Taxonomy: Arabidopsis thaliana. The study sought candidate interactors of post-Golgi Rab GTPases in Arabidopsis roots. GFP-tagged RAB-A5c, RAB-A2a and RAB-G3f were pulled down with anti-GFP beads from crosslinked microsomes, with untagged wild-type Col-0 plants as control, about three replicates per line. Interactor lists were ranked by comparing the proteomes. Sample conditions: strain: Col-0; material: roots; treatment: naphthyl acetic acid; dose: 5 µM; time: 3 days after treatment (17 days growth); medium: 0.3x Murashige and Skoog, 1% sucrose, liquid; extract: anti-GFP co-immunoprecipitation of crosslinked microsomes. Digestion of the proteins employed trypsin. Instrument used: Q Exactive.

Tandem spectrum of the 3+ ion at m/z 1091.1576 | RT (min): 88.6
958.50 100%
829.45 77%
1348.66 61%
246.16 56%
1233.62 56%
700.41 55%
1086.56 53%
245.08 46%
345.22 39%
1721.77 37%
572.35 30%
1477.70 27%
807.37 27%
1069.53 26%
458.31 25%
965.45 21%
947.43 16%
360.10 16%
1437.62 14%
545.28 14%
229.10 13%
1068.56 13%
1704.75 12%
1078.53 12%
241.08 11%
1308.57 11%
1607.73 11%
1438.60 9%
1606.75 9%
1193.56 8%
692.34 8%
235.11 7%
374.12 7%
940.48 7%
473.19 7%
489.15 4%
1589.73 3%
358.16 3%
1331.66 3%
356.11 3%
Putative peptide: GLMKDFDGTIDDEIDEEDFQEEQNLVAR
Confidence in the match: 99%
Modifications: none
Elemental formula: C138H211N35O55S
Mass error: -0.0 ppm
Matched intensity: 94%
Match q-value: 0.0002
Matched peaks: 958.50 y8, 829.45 y7, 1348.66 y11, 246.16 y2, 1233.62 y10, 700.41 y6, 1086.56 y9, 245.08 internal-DE, 345.22 y3, 1721.77 y14, 572.35 y5, 1477.70 y12, 807.37 b7, 1069.53 y9-NH3, 458.31 y4, 965.45 b9, 947.43 b9-H2O, 360.10 internal-DDE, 1437.62 b13, 545.28 b5, 1068.56 y9-H2O, 1704.75 y14-NH3, 1078.53 b10, 1308.57 b12, 1607.73 y27^2+, 1606.75 y13, 1193.56 b11, 692.34 b6, 940.48 y8-H2O, 473.19 internal-IDDE, 489.15 internal-DEED, 1589.73 y13-NH3, 358.16 internal-DEI